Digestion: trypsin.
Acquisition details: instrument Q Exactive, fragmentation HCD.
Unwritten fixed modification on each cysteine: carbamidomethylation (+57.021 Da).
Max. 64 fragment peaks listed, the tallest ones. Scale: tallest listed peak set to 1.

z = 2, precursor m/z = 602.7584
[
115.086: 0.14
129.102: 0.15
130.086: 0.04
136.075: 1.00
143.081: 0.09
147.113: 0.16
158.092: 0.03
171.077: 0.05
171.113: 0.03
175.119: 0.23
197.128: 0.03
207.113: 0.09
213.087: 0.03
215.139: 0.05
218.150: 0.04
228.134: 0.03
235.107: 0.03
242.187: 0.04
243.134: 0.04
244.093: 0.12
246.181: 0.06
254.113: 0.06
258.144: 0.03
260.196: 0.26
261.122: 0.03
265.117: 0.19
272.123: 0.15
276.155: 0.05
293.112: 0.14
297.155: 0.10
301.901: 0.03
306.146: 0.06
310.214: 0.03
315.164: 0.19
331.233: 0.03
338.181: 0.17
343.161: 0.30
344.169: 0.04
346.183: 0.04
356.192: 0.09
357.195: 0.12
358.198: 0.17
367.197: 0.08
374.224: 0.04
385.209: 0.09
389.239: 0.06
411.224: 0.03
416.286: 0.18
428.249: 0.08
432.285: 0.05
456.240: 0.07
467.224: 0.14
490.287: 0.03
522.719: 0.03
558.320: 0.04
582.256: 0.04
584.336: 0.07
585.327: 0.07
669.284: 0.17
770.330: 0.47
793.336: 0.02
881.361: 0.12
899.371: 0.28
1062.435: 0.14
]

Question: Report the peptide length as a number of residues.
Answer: The peptide has 10 residues.

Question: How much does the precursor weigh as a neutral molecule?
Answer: A neutral mass of 1203.502 Da follows from (m/z − 1.00728) × 2.

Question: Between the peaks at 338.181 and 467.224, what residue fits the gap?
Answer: For a gap of 129.043, the match is glutamate (E), with residue mass 129.043.

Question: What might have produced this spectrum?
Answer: AAYETSDEYR (prob. 0.99)

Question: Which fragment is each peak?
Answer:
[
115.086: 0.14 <a2>
129.102: 0.15 <unknown>
130.086: 0.04 <unknown>
136.075: 1.00 <imm. Y>
143.081: 0.09 <b2>
147.113: 0.16 <unknown>
158.092: 0.03 <y1-17>
171.077: 0.05 <unknown>
171.113: 0.03 <unknown>
175.119: 0.23 <y1>
197.128: 0.03 <unknown>
207.113: 0.09 <AY-28 internal>
213.087: 0.03 <unknown>
215.139: 0.05 <unknown>
218.150: 0.04 <unknown>
228.134: 0.03 <unknown>
235.107: 0.03 <AY internal>
242.187: 0.04 <unknown>
243.134: 0.04 <unknown>
244.093: 0.12 <unknown>
246.181: 0.06 <unknown>
254.113: 0.06 <unknown>
258.144: 0.03 <unknown>
260.196: 0.26 <unknown>
261.122: 0.03 <unknown>
265.117: 0.19 <YE-28 internal>
272.123: 0.15 <unknown>
276.155: 0.05 <unknown>
293.112: 0.14 <YE internal>
297.155: 0.10 <unknown>
301.901: 0.03 <unknown>
306.146: 0.06 <b3>
310.214: 0.03 <unknown>
315.164: 0.19 <unknown>
331.233: 0.03 <unknown>
338.181: 0.17 <y2>
343.161: 0.30 <unknown>
344.169: 0.04 <unknown>
346.183: 0.04 <unknown>
356.192: 0.09 <unknown>
357.195: 0.12 <unknown>
358.198: 0.17 <unknown>
367.197: 0.08 <unknown>
374.224: 0.04 <unknown>
385.209: 0.09 <unknown>
389.239: 0.06 <unknown>
411.224: 0.03 <unknown>
416.286: 0.18 <unknown>
428.249: 0.08 <unknown>
432.285: 0.05 <unknown>
456.240: 0.07 <unknown>
467.224: 0.14 <y3>
490.287: 0.03 <unknown>
522.719: 0.03 <y8-18^2>
558.320: 0.04 <unknown>
582.256: 0.04 <y4>
584.336: 0.07 <unknown>
585.327: 0.07 <unknown>
669.284: 0.17 <y5>
770.330: 0.47 <y6>
793.336: 0.02 <unknown>
881.361: 0.12 <y7-18>
899.371: 0.28 <y7>
1062.435: 0.14 <y8>
]

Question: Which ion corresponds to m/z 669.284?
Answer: It is y5 at m/z 669.284: the last 5 residues (SDEYR), charge 1+.

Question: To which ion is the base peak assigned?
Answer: m/z 136.075: imm. Y, the immonium ion of tyrosine.

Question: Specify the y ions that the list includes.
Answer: y1, y2, y3, y4, y5, y6, y7 and y8.